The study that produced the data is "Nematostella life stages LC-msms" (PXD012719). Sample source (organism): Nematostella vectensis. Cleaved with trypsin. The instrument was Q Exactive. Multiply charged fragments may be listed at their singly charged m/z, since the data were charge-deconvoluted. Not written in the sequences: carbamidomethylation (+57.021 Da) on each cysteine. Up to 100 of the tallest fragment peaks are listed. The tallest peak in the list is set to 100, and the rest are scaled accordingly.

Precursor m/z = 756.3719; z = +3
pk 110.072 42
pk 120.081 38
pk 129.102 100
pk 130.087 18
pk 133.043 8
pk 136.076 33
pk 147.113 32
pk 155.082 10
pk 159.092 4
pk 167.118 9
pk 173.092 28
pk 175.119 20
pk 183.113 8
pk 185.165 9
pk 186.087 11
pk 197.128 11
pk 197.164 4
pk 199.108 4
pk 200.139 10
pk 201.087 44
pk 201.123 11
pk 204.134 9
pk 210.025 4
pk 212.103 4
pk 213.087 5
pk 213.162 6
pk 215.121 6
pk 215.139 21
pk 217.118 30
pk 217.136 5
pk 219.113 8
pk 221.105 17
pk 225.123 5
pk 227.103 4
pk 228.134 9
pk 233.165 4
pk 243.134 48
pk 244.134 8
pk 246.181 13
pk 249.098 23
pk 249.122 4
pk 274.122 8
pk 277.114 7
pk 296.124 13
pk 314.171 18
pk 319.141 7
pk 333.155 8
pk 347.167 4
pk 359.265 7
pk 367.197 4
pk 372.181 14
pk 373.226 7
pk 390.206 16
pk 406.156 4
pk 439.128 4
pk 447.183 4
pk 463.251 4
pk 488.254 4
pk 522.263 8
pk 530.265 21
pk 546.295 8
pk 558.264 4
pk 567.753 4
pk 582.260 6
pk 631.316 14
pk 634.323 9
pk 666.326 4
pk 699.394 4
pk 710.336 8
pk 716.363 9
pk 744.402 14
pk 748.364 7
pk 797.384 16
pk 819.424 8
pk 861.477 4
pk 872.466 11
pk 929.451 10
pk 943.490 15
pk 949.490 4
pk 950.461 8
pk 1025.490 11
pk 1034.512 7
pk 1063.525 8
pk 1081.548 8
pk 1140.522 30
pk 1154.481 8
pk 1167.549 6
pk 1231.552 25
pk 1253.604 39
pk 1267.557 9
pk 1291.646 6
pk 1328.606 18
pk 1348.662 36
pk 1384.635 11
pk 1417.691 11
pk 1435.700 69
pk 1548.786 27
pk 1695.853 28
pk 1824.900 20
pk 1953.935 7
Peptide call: AELEEFISGPNHAQIGQVGDR 99%
Mods: none; Molecular formula: C97H151N29O34; Calculated monoisotopic mass: 2266.0978 Da; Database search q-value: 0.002; Protein match: Clathrin heavy chain (NEMVEDRAFT_v1g163153, A7RVC0); Location: 1185-1205; Measured neutral mass: 2266.094 Da; Order not shown by the fragments: A1-E2, P10-H12, G16-V18, G19-D20
Annotation: 110.07 is imm. H, 120.08 is imm. F, 173.09 is a2, 175.12 is y1, 201.09 is b2, 314.17 is b3, 347.17 is y3, 463.25 is y9-H2O 2+, 631.32 is y6, 666.33 is y13-NH3 2+, 744.40 is y7, 872.47 is y8, 943.49 is y9, 1025.49 is y19-NH3 2+, 1063.53 is y10-NH3, 1291.65 is y12, 1348.66 is y13, 1417.69 is y14-H2O, 1435.70 is y14, 1548.79 is y15, 1695.85 is y16, 1824.90 is y17, 1953.94 is y18